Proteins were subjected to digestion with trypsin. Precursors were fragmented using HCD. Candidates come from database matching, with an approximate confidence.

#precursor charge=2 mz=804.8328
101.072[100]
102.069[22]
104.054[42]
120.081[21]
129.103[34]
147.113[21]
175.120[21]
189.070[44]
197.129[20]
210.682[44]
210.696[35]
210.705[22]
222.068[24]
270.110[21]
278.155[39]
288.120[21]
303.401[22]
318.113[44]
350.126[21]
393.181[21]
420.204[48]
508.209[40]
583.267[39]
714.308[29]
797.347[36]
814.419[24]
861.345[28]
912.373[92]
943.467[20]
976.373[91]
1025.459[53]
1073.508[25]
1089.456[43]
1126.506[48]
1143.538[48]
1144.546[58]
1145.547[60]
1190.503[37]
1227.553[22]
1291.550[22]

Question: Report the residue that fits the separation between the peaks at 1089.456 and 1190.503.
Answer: Here the gap is 101.047, a match for threonine (T) with its residue mass of 101.048.

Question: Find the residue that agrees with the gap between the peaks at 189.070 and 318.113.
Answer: The gap is 129.043, which matches glutamate (E), residue mass 129.043.

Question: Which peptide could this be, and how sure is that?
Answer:
- MGETTIDM(ox)MYGGMR	95%

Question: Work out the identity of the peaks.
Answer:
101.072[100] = none
102.069[22] = none
104.054[42] = imm(M)
120.081[21] = none
129.103[34] = none
147.113[21] = none
175.120[21] = y1
189.070[44] = b2
197.129[20] = none
210.682[44] = none
210.696[35] = none
210.705[22] = none
222.068[24] = none
270.110[21] = int. GET-H2O
278.155[39] = none
288.120[21] = int. GET
303.401[22] = none
318.113[44] = b3
350.126[21] = none
393.181[21] = none
420.204[48] = y4
508.209[40] = none
583.267[39] = y5
714.308[29] = y6
797.347[36] = y7-CH4SO
814.419[24] = none
861.345[28] = y7
912.373[92] = y8-CH4SO
943.467[20] = none
976.373[91] = y8
1025.459[53] = y9-CH4SO
1073.508[25] = none
1089.456[43] = y9
1126.506[48] = y10-CH4SO
1143.538[48] = none
1144.546[58] = none
1145.547[60] = none
1190.503[37] = y10
1227.553[22] = y11-CH4SO
1291.550[22] = y11

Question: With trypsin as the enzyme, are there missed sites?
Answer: Missed sites: 0.

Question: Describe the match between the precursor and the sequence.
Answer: The theoretical value, m/z 804.8299, yields a relative error of +3.6 ppm.

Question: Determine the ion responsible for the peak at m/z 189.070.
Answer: m/z 189.070 is identified as b2, representing the first 2 residues (MG), charge 1+.